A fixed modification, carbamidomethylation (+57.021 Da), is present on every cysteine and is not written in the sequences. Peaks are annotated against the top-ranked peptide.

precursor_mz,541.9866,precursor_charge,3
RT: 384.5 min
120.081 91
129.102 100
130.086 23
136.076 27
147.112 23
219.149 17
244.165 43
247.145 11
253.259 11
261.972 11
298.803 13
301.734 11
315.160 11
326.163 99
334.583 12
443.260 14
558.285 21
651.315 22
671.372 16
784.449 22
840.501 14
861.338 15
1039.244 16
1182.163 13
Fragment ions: 129.10 is y1-H2O; 120.08 is immonium F; 244.17 is y2; 147.11 is y1; 130.09 is y1-NH3; 784.45 is y7; 558.29 is y5; 219.15 is a2; 671.37 is y6; 443.26 is y4; 840.50 is b8; 247.15 is b2
Likeliest peptide: FVANPVLVIIDAQPK [confident]
Backbone bonds with an ion: 7 of 14
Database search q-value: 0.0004
From protein: MPN domain-containing protein (TRIADDRAFT_23419, B3RVP1)

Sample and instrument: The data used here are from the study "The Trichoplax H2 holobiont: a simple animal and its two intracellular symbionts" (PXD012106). This one is from Trichoplax sp. H2. Experimental condition: material: whole animals. Proteins were subjected to digestion with trypsin. MS2 spectra: HCD, acquired on Q Exactive.